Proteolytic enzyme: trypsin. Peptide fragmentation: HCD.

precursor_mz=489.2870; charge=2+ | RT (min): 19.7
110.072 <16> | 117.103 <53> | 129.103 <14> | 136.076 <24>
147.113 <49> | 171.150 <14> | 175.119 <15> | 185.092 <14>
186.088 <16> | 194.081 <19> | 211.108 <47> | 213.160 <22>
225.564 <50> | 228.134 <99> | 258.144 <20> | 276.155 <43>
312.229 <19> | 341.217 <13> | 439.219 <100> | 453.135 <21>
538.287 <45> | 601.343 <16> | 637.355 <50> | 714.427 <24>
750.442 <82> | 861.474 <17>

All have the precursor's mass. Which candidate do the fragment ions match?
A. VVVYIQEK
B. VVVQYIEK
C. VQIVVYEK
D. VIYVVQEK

C.

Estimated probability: 0.99
Ions assigned: [(129.103, "y1-H2O"), (136.076, "imm(Y)"), (147.113, "y1"), (211.108, "b2-NH3"), (213.160, "internal IV"), (228.134, "b2"), (258.144, "y2-H2O"), (276.155, "y2"), (312.229, "internal IVV"), (341.217, "b3"), (439.219, "y3"), (538.287, "y4"), (637.355, "y5"), (750.442, "y6"), (861.474, "y7-NH3")]